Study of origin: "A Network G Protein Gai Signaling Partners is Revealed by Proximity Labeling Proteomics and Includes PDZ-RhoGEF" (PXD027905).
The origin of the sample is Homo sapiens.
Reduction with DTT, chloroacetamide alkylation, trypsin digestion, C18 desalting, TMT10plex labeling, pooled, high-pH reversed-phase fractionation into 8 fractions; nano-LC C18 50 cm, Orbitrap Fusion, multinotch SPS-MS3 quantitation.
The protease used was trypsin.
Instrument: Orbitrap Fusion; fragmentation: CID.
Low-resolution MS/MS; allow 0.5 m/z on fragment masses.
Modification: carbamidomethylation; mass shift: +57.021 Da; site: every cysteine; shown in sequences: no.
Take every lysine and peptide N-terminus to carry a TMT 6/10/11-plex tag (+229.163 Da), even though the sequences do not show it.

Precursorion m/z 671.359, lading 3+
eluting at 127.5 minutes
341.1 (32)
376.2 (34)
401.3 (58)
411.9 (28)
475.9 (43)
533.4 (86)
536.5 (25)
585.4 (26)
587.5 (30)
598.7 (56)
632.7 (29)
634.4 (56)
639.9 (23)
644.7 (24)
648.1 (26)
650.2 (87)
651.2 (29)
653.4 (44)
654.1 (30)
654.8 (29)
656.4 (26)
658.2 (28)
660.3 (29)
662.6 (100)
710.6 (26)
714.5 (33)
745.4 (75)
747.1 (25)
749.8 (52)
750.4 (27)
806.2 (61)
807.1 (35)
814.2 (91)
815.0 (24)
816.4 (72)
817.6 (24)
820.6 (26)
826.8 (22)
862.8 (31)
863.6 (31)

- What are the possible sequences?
  * HNLIDQDMACAILIR [0.99]

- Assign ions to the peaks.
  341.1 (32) [unassigned]
376.2 (34) [unassigned]
401.3 (58) [y3]
411.9 (28) [b5++]
475.9 (43) [b6++]
533.4 (86) [b7++]
536.5 (25) [unassigned]
585.4 (26) [y5]
587.5 (30) [unassigned]
598.7 (56) [b8++]
632.7 (29) [unassigned]
634.4 (56) [b9++]
639.9 (23) [unassigned]
644.7 (24) [unassigned]
648.1 (26) [unassigned]
650.2 (87) [unassigned]
651.2 (29) [unassigned]
653.4 (44) [y11++]
654.1 (30) [unassigned]
654.8 (29) [unassigned]
656.4 (26) [unassigned]
658.2 (28) [unassigned]
660.3 (29) [unassigned]
662.6 (100) [unassigned]
710.6 (26) [unassigned]
714.5 (33) [b10++]
745.4 (75) [y6]
747.1 (25) [unassigned]
749.8 (52) [b11++]
750.4 (27) [unassigned]
806.2 (61) [b12++]
807.1 (35) [unassigned]
814.2 (91) [unassigned]
815.0 (24) [unassigned]
816.4 (72) [y7]
817.6 (24) [y7 13C]
820.6 (26) [unassigned]
826.8 (22) [unassigned]
862.8 (31) [b13++]
863.6 (31) [unassigned]

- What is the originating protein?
  Microtubule-actin cross-linking factor 1, isoforms 1/2/3/4/5 (MACF1, Q9UPN3), residues 1797 to 1811.

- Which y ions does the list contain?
  y3, y5, y6, y7 and y11.

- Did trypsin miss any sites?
  None were missed.

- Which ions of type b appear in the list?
  b5, b6, b7, b8, b9, b10, b11, b12 and b13.